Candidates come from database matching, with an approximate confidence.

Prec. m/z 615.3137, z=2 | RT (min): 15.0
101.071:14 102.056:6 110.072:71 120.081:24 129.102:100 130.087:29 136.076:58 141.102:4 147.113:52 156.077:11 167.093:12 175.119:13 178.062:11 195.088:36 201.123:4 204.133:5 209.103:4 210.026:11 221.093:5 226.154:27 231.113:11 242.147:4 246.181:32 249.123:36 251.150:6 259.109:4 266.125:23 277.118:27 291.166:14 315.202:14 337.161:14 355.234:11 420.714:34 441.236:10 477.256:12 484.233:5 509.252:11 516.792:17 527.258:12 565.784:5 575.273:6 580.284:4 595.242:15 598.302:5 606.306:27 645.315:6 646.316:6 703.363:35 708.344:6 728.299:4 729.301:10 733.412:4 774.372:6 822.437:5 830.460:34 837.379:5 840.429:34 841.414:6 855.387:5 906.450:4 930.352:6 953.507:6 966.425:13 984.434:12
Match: EFLHAQEEVK, probability 99%
Modifications: none
Chemical formula: C55H84N14O18
Calculated monoisotopic mass: 1228.6088 Da
Species: Homo sapiens
Order taken from the database: E1-F2, Q6-E8
Labelled peaks:
147.113	y1
246.181	y2
703.363	y6
840.429	y7
420.714	y7 2+
953.507	y8
477.256	y8 2+
277.118	b2
527.258	b4
598.302	b5
984.434	b8
129.102	y1-H2O
130.087	y1-NH3
259.109	b2-H2O
509.252	b4-H2O
580.284	b5-H2O
708.344	b6-H2O
837.379	b7-H2O
966.425	b8-H2O
102.056	a1
249.123	a2
606.306	precursor-H2O 2+
209.103	internal-HA
251.150	internal-LH
337.161	internal-HAQ
101.071	imm(Q)
110.072	imm(H)
120.081	imm(F)

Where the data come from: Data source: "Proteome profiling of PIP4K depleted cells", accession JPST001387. organism=Homo sapiens. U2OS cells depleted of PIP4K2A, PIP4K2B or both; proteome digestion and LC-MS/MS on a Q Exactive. Experimental condition: strain: U2OS; material: cells. Digestion: trypsin. Note that the instrument was Q Exactive.